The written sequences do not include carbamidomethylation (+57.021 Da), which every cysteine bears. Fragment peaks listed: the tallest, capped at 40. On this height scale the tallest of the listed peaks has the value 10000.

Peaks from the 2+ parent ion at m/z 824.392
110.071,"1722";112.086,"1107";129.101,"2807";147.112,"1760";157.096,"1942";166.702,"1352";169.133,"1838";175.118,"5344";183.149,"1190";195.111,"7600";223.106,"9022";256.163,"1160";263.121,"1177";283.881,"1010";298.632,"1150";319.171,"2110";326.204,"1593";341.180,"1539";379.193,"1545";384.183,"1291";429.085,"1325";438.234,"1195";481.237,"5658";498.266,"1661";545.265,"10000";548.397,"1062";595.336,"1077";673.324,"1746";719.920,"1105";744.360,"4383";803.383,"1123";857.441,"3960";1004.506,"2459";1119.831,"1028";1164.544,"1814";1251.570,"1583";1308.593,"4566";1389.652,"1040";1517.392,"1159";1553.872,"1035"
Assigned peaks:
| m/z | ion |
|---|---|
| 545.27 | y(5) |
| 223.11 | b(2)-H2O |
| 175.12 | y(1) |
| 1308.59 | y(12) |
| 744.36 | y(7) |
| 857.44 | y(8) |
| 129.10 | internal-VG-CO |
| 1004.51 | y(9) |
| 319.17 | y(3) |
| 157.10 | internal-VG |
| 1164.54 | y(10) |
| 673.32 | y(6) |
| 1251.57 | y(11) |
| 379.19 | b(4)-H2O |
| 341.18 | internal-PVGS |
| 112.09 | imm R-NH3 |
| 1389.65 | y(13)-H2O |
Sequences that fit:
1. (+42.01)-TPVGSCFLAQPESGR (0.99)
Matched intensity: 59%; Organism: Homo sapiens; Neutral mass: 1646.769 Da

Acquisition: Species sampled: Homo sapiens. Conditions of this sample: clinical group: histologically normal; time: adult; material: platelets; extract: basic reversed-phase peptide fractionation; method: basic reversed-phase fractionation, LTQ Orbitrap Velos; fraction: 09. Digestion of the proteins employed trypsin. Fragmentation was done with HCD.